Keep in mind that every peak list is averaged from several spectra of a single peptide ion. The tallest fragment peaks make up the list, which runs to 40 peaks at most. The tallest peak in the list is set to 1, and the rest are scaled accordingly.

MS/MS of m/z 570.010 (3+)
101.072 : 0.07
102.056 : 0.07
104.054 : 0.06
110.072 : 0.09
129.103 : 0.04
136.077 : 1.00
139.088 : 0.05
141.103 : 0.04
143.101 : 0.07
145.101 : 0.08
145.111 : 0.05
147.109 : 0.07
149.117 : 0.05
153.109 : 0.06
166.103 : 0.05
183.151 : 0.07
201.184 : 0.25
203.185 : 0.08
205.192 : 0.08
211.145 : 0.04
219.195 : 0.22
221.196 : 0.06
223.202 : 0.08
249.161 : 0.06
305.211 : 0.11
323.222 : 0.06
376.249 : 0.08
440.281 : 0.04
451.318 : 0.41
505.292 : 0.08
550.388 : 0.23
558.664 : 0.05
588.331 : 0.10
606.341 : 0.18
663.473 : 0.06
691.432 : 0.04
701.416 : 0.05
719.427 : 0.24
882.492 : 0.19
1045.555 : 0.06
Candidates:
1. (itraq8)-AETLYYIVK(itraq8) - 99%
Calculated monoisotopic mass: 1707.0068 Da; Explained intensity: 61%; Organism: Escherichia coli
Interpreted peaks:
ion	m/z
E immonium	102.056
Y immonium	136.077
intact tag	305.211
b1	376.249
y1	451.318
b2	505.292
y2	550.388
b3-H2O	588.331
b3	606.341
y3	663.473
a4	691.432
b4-H2O	701.416
b4	719.427
b5	882.492
b6	1045.555

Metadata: The sample is from Escherichia coli. Precursor fragmentation: HCD.